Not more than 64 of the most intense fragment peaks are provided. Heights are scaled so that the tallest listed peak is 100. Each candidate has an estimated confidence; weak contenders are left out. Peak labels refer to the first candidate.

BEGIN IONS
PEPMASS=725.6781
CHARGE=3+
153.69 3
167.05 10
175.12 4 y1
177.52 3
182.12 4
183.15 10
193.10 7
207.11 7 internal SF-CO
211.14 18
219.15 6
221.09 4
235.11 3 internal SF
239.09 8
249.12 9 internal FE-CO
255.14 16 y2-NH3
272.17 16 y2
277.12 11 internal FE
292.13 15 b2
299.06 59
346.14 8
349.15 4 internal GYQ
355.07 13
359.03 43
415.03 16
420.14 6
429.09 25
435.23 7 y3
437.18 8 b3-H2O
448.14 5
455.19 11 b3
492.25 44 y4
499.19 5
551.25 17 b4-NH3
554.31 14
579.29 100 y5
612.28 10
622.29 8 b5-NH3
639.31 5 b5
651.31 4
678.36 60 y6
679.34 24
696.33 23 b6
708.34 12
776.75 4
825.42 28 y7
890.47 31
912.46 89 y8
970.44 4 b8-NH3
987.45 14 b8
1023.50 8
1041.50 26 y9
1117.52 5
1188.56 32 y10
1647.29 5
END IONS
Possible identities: {"QYYLAGYQFESFVSGYPR": "near certain"}
Mods: none
Elemental formula: C104H139N23O29
Matched intensity: 60%
Cleavages seen: 14 of 17
Precursor neutral mass: 2174.012 Da
Order not fixed by the main ion series: Q1-Y2, L4-A5, Y7-Q8

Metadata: Taxonomy: Flavobacterium johnsoniae. Conditions of this sample: strain: CJ1827 (streptomycin-resistant derivative of ATCC 17061); material: cell lysate; medium: Casitone Yeast Extract (CYE); extract: anti-GFP co-immunoprecipitation after DSSO cross-linking. Protein digestion was performed with trypsin. What were the spectra measured on? Q Exactive Plus. Peaks come from MaxQuant's processed lists, in which most multiply charged fragments are given as 1+.